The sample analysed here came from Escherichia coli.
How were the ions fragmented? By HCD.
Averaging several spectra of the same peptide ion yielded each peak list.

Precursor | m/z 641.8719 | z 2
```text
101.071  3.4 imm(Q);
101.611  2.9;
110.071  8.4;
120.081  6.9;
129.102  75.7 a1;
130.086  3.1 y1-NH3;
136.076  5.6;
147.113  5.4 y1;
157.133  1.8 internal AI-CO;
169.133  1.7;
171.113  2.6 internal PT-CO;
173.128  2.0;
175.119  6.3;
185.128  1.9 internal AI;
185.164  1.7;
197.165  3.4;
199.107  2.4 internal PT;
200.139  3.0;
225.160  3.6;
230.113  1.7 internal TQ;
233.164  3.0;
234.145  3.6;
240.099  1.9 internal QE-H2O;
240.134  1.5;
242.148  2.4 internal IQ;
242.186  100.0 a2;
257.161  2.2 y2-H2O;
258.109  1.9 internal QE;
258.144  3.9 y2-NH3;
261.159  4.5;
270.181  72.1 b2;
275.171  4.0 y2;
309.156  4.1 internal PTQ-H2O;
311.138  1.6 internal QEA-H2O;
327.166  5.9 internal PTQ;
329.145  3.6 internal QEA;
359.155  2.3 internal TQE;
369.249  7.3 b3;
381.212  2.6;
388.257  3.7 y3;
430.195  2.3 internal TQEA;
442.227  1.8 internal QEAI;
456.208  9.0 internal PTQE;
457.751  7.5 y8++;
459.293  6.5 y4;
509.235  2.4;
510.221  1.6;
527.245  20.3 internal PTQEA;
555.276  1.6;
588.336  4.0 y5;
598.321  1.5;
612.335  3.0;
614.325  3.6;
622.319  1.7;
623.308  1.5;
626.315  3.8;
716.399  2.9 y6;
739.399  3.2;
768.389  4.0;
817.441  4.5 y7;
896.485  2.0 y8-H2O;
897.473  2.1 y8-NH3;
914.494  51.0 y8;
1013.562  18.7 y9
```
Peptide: [+57.0215]-VLVPTQEAIQK
Match confidence: 99%
Other possibilities: none in contention
Molecular formula: C57H99N15O18; Bond coverage: 9 of 10; Protein's organism: Escherichia coli